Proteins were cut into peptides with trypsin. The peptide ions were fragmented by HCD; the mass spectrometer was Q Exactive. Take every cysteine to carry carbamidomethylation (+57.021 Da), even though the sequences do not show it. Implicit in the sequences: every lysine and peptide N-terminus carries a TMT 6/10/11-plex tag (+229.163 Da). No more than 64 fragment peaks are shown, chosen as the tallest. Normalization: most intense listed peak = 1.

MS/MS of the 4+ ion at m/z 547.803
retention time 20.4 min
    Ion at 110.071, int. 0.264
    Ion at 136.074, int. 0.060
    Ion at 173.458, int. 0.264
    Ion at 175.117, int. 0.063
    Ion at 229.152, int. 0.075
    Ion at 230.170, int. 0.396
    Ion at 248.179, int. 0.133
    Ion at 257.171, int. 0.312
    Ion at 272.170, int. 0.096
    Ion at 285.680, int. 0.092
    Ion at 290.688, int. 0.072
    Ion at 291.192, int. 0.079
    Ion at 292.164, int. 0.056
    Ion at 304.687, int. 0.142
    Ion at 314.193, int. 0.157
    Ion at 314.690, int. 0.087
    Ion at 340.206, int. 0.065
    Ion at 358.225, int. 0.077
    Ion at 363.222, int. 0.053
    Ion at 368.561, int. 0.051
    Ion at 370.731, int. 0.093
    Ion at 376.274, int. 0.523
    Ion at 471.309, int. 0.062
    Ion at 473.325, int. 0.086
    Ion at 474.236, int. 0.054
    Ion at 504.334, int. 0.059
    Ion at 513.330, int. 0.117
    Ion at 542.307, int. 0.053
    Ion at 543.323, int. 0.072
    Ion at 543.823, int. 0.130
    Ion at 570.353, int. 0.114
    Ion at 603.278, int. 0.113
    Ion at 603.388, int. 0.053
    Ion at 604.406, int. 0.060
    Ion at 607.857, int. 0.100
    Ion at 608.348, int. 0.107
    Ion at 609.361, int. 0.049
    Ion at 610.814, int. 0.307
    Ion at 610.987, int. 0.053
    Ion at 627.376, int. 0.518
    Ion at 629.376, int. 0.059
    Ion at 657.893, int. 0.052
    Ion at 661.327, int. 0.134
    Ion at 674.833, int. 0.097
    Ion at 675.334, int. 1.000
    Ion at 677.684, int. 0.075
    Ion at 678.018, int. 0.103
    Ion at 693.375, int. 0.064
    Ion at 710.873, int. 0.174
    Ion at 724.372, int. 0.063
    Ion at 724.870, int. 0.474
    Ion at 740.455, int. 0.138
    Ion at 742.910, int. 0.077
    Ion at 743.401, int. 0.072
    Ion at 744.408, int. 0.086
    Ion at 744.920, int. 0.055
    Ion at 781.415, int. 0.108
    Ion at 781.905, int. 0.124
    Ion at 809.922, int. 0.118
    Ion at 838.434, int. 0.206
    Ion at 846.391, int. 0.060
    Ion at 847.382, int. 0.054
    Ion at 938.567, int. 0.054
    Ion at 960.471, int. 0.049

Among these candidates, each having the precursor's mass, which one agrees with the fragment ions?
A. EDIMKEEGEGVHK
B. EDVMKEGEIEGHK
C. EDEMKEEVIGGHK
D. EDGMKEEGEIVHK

Which one? C, EDEMKEEVIGGHK. The b and y ion matches total 5 for A, 8 for B, 17 for C and 5 for D.

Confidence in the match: 99%
Ion assignments: 110.071 [imm H], 230.170 [intact tag], 257.171 [y2(2+)], 285.680 [y3(2+)], 314.193 [y4(2+)], 370.731 [y5(2+)], 376.274 [y1], 474.236 [b2], 513.330 [y2], 570.353 [y3], 603.278 [b3], 609.361 [y4-H2O], 610.814 [b6(2+)], 627.376 [y4], 675.334 [b7(2+)], 724.870 [b8(2+)], 740.455 [y5], 781.415 [b9(2+)], 809.922 [b10(2+)], 838.434 [b11(2+)]